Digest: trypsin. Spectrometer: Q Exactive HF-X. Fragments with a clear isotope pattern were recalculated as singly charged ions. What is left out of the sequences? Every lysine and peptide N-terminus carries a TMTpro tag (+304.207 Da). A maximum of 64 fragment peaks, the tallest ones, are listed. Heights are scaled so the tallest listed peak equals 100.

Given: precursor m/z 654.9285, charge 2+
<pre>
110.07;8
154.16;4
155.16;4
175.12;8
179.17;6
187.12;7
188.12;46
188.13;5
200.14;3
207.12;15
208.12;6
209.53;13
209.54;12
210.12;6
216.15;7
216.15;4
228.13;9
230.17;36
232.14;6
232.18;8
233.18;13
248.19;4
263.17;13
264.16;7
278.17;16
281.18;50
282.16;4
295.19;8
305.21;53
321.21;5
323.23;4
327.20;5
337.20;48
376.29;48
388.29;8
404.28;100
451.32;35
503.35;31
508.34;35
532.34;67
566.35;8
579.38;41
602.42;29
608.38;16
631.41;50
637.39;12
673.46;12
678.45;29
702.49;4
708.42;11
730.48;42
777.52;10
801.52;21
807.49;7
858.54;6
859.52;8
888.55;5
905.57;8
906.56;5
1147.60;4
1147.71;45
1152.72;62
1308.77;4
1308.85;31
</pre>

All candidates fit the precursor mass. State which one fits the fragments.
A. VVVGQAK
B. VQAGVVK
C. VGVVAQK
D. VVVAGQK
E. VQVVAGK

E; VQVVAGK. The b and y ions that match come to 6 for A, 6 for B, 6 for C, 9 for D and 12 for E.

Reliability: very strong, 99%
Marked peaks: 200.14 [internal QV-CO], 228.13 [internal QV], 305.21 [intact tag], 327.20 [internal QVV], 376.29 [a1], 404.28 [b1], 451.32 [y1], 508.34 [y2], 532.34 [b2], 579.38 [y3], 631.41 [b3], 678.45 [y4], 702.49 [a4], 730.48 [b4], 777.52 [y5], 801.52 [b5], 858.54 [b6], 888.55 [y6-NH3], 905.57 [y6], 1308.85 [parent]